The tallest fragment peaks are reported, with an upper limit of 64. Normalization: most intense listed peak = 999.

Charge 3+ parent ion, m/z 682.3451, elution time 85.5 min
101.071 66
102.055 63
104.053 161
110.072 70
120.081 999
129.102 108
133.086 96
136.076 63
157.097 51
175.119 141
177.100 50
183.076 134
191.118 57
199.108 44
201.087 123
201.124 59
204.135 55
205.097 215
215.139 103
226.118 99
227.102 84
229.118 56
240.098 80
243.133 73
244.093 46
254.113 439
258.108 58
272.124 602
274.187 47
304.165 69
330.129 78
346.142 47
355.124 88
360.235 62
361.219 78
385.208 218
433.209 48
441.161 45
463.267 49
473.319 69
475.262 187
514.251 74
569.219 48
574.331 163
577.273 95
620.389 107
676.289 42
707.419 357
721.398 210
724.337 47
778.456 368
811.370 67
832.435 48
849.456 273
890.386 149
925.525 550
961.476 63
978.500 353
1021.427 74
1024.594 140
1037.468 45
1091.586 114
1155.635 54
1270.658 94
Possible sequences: unidentified
Measured neutral mass: 2044.013 Da

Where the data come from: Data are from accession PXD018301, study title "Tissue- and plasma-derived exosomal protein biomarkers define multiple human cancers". The study's record names Homo sapiens and Mus musculus. Experimental condition: strain: 4T1 (breast cancer cell line); material: exosomes from cell culture supernatant; extract: sequential ultracentrifugation, tryptic digest. Digestion protease: trypsin. Fragmentation was carried out by HCD.